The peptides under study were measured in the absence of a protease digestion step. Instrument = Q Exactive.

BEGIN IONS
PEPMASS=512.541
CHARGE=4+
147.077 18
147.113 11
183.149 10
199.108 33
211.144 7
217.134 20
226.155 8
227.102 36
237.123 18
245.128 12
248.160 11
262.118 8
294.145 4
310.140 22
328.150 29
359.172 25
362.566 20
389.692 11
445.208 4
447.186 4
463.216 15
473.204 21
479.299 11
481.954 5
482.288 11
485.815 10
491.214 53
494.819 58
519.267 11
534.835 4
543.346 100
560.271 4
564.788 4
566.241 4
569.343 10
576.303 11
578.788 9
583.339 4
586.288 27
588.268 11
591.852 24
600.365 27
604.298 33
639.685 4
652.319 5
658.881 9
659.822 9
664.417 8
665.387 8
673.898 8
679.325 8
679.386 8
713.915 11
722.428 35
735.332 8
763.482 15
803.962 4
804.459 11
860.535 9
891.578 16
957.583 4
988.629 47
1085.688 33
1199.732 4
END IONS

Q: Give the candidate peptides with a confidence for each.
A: IPETYPFNPPKVRFITK
Est. probability: 99%
Not ruled out: n/a

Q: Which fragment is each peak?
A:
ion	m/z
y1	147.113
a2	183.149
int(PE-CO)	199.108
b2	211.144
int(PF-CO)	217.134
int(PK)	226.155
int(PE)	227.102
int(PF)	245.128
y2	248.160
int(FN)	262.118
int(PET-H2O)	310.140
int(PET)	328.150
int(PFN)	359.172
y9³⁺	362.566
y12³⁺	481.954
y8-H2O²⁺	485.815
int(PETY)	491.214
y8²⁺	494.819
y9-NH3²⁺	534.835
y9²⁺	543.346
a5	576.303
b5-H2O	586.288
int(PETYP)	588.268
y10-NH3²⁺	591.852
y10²⁺	600.365
b5	604.298
y5	664.417
y11-NH3²⁺	665.387
y11²⁺	673.898
y12-NH3²⁺	713.915
y12²⁺	722.428
int(PETYPF)	735.332
y6	763.482
y13²⁺	803.962
y7	891.578
y8	988.629
y9	1085.688
y10	1199.732

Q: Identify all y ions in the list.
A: y1, y2, y5, y6, y7, y8, y9, y10, y11, y12 and y13.

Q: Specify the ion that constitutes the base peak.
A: m/z 543.346 represents y9²⁺, namely the last 9 residues (PPKVRFITK), charge 2+.

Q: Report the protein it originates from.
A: Ubiquitin-conjugating enzyme E2 K (Ube2k, P61087, Mus musculus), residues 62 to 78.